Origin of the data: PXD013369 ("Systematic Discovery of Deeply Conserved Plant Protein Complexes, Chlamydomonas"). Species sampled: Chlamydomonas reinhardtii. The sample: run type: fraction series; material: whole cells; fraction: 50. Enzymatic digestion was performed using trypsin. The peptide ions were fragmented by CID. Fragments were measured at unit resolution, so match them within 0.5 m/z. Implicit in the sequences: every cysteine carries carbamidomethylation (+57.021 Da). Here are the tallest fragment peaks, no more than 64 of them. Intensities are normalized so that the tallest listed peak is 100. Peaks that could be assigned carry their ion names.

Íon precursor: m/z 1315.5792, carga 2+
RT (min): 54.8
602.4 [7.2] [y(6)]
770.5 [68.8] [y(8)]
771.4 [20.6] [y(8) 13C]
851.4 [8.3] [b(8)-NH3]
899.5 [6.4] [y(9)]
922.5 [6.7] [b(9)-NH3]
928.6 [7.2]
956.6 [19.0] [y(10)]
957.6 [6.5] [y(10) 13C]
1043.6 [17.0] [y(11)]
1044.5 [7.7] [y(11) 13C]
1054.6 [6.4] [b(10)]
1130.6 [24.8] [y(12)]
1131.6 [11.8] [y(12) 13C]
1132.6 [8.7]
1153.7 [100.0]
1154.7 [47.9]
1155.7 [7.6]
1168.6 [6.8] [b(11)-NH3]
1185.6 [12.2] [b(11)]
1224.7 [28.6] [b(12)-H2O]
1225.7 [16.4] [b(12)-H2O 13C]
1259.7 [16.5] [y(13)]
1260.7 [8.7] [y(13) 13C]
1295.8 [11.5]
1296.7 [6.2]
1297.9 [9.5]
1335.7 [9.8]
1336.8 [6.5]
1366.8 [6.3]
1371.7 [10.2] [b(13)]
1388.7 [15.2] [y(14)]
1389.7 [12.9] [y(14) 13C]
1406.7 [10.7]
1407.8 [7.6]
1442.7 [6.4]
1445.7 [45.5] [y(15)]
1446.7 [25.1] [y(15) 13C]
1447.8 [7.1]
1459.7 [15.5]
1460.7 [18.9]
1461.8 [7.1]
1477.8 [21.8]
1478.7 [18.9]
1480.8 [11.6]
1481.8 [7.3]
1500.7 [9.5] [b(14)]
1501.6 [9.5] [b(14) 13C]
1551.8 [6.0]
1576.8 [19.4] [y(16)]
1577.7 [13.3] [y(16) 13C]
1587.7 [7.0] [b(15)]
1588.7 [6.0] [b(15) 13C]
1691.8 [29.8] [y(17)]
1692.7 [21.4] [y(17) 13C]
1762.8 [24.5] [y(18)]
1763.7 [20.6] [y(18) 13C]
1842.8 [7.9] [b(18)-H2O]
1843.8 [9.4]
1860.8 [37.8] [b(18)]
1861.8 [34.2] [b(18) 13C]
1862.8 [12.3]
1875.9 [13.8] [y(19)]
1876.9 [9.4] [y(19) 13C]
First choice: GANFAMYLADMGEESSGEPAAAGVER (near certain)
Cleavages seen: 13 of 25
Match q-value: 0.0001
Protein: Cupin type-2 domain-containing protein (CHLRE_06g290000v5, A0A2K3DQ72)
Protein's organism: Chlamydomonas reinhardtii
Neutral mass: 2629.144 Da